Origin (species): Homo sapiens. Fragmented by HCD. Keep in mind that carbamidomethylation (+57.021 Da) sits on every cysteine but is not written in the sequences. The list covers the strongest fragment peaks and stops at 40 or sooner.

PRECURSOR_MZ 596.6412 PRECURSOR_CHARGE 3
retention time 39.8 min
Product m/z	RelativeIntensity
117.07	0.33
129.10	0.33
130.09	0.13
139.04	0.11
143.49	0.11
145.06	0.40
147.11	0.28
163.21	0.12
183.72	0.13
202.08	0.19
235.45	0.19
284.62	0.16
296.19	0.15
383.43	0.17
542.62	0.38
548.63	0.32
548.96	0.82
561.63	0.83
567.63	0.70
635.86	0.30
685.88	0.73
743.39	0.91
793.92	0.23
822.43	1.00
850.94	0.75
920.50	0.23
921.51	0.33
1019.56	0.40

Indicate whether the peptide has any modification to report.
No, there is none to report.

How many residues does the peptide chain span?
Residues: 16.

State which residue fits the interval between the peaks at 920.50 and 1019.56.
Measured gap 99.06 versus residue mass 99.07: a match to valine (V).

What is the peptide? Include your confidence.
SGGTDTHLVFRPLMEK 0.99

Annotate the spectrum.
y14^2+ = 822.43, y12^2+ = 743.39, y15^2+ = 850.94, y11^2+ = 685.88, y15^3+ = 567.63, b2 = 145.06, y8 = 1019.56, y1-H2O = 129.10, a2 = 117.07, y1 = 147.11, y7 = 920.50, y13^2+ = 793.92, b3 = 202.08, y1-NH3 = 130.09